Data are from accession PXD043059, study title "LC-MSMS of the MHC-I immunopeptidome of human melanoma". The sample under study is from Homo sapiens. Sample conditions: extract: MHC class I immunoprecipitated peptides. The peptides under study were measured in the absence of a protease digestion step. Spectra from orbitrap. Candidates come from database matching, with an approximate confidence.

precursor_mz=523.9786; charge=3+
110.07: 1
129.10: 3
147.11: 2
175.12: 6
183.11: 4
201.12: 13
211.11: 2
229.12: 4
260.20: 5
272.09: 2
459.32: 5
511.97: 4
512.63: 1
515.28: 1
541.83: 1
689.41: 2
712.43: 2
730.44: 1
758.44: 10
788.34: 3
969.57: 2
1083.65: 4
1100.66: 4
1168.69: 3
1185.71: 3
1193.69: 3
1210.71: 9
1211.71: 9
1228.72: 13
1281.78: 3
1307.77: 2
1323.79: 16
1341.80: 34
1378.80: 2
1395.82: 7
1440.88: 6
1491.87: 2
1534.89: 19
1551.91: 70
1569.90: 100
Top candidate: EVIQLKERDRKR
Estimated probability: 99%
Chemical formula: C66H120N24O20
Precursor error: +1.8 ppm
Cleavages seen: 7 of 11
Order not fixed by the main ion series: L5-E7, R8-D9, R10-K11
Marked peaks: 175.12 [y1]; 459.32 [y3]; 730.44 [y5]; 1100.66 [y8]; 1228.72 [y9]; 1341.80 [y10]; 1440.88 [y11]; 229.12 [b2]; 1395.82 [b11]; 712.43 [y5-H2O]; 969.57 [y7-H2O]; 1083.65 [y8-NH3]; 541.83 [y8-H2O^2]; 1210.71 [y9-H2O]; 1323.79 [y10-H2O]; 211.11 [b2-H2O]; 201.12 [a2]; 1211.71 [y9-H2O+i]